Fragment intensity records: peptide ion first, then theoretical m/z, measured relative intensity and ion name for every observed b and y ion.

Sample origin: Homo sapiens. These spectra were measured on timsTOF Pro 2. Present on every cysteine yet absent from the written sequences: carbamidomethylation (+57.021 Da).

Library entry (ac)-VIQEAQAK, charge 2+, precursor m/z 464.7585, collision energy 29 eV
(383.229;26) (b3+)
(417.246;29) (y4+)
(512.271;31) (b4+)
(546.288;100) (y5+)
(583.309;30) (b5+)
(782.404;18) (b7+)
(787.431;23) (y7+)

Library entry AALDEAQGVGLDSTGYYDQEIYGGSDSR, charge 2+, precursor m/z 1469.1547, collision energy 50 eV
(521.231;16) (y5+)
(578.253;24) (y6+)
(699.331;100) (b7+)
(756.352;28) (b8+)
(854.400;26) (y8+)
(855.421;33) (b9+)

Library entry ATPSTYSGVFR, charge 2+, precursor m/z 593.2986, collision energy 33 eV
(458.225;73) (b5+)
(565.309;90) (y5+)
(728.373;94) (y6+)
(829.420;61) (y7+)
(864.410;63) (b9+)
(916.452;100) (y8+)
(1013.505;95) (y9+)

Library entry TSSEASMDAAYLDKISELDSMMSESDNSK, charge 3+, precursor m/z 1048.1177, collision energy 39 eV
(476.199;74) (b5+)
(550.247;46) (y5+)
(558.221;35) (y10++)
(679.289;60) (y6+)
(766.321;61) (y7+)
(880.335;35) (b9+)
(897.362;33) (y8+)
(1014.959;100) (y18++)
(1096.490;61) (y19++)
(1114.436;63) (b11+)
(1115.434;75) (y10+)

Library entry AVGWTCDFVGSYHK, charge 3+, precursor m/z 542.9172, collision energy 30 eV
(284.172;80) (y2+)
(414.214;66) (b4+)
(419.216;46) (y7++)
(515.261;97) (b5+)
(534.267;72) (y4+)
(591.289;100) (y5+)
(607.269;85) (y10++)
(690.357;74) (y6+)
(778.354;99) (y13++)
(790.319;58) (b7+)
(837.425;41) (y7+)
(952.452;42) (y8+)
(1112.483;70) (y9+)
(1213.531;78) (y10+)

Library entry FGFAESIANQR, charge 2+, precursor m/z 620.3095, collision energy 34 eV
(303.178;16) (y2+)
(352.166;17) (b3+)
(417.220;20) (y3+)
(423.203;26) (b4+)
(488.258;48) (y4+)
(552.245;22) (b5+)
(601.342;28) (y5+)
(639.277;11) (b6+)
(688.374;100) (y6+)
(752.361;18) (b7+)
(817.416;16) (y7+)
(888.453;26) (y8+)
(937.441;10) (b9+)
(1035.522;13) (y9+)
(1065.500;14) (b10+)
(1092.543;21) (y10+)